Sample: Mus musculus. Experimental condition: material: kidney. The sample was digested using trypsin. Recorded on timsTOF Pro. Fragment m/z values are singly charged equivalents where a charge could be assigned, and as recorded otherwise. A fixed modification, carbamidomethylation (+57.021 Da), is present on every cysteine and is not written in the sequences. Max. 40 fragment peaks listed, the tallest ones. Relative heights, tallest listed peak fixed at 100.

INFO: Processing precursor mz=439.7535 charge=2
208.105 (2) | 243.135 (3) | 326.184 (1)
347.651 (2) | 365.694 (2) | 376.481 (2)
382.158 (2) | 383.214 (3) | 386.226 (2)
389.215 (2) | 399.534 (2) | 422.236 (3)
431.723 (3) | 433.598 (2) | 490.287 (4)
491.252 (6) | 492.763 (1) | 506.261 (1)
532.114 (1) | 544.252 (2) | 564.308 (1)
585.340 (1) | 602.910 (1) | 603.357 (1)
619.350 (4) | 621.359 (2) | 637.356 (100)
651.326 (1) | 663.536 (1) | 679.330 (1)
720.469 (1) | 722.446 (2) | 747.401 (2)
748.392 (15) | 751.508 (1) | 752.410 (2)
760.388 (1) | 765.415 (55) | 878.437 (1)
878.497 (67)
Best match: LFQLTEK, probability 50%; else IFGAK(hib)EK, probability 5%; else other, probability 45%
The fragments do not clearly separate these candidates.
Ion assignments, assuming the first:
208.105 (2) [?] | 243.135 (3) [?] | 326.184 (1) [?]
347.651 (2) [?] | 365.694 (2) [?] | 376.481 (2) [?]
382.158 (2) [?] | 383.214 (3) [y6++] | 386.226 (2) [?]
389.215 (2) [b3+] | 399.534 (2) [?] | 422.236 (3) [?]
431.723 (3) [?] | 433.598 (2) [?] | 490.287 (4) [y4+]
491.252 (6) [?] | 492.763 (1) [?] | 506.261 (1) [?]
532.114 (1) [?] | 544.252 (2) [?] | 564.308 (1) [?]
585.340 (1) [b5-H2O+] | 602.910 (1) [?] | 603.357 (1) [b5+]
619.350 (4) [?] | 621.359 (2) [?] | 637.356 (100) [?]
651.326 (1) [?] | 663.536 (1) [?] | 679.330 (1) [?]
720.469 (1) [?] | 722.446 (2) [?] | 747.401 (2) [y6-H2O+]
748.392 (15) [y6-NH3+] | 751.508 (1) [?] | 752.410 (2) [?]
760.388 (1) [?] | 765.415 (55) [y6+] | 878.437 (1) [?]
878.497 (67) [precursor+]